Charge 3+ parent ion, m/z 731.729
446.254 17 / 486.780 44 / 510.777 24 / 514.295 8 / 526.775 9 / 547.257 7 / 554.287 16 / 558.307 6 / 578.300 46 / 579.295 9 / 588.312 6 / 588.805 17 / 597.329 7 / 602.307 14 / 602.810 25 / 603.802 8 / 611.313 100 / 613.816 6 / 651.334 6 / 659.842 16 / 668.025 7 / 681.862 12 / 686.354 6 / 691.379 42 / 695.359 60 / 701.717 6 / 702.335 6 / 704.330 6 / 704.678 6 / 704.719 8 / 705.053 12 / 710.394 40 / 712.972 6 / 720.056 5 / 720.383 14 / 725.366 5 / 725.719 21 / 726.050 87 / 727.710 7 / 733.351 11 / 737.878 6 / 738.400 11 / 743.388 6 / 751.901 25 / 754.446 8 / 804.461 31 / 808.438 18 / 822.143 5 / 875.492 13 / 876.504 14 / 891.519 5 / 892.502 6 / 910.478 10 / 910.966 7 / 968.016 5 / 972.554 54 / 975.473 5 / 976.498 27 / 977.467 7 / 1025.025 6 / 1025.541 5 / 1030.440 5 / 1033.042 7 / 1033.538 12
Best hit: KIGQVVEHESNPAILGM(ox)INK (possible); KLGQVVEHESNPAILGM(ox)INK (possible)
Neutral mass: 2192.165 Da
Ions assigned under the best match: 446.254 = b8++, 486.780 = y9++, 510.777 = b9++, 514.295 = y5-CH4SO, 554.287 = b10++, 578.300 = y5, 602.307 = b11-H2O++, 602.810 = b11-NH3++, 611.313 = b11++, 651.334 = b12-NH3++, 659.842 = b12++, 686.354 = b13-H2O++, 691.379 = y6, 695.359 = b13++, 710.394 = parent-CH4SO+++, 725.719 = parent-H2O+++, 726.050 = parent-NH3+++, 743.388 = b14-NH3++, 751.901 = b14++, 754.446 = b7, 804.461 = y7, 808.438 = b15++, 875.492 = y8, 876.504 = y8 isotope, 910.478 = b17++, 972.554 = y9, 976.498 = y18++, 1033.042 = y19++, 1033.538 = y19++ isotope

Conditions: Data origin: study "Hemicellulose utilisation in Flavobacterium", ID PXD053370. The sample is from Flavobacterium sp. F52. Sample details: strain: DSM2064 (UW101); material: whole cells; medium: minimal A medium with xyloglucan. The peptides come from proteins digested with trypsin. Measurements were performed with Orbitrap Fusion as the instrument.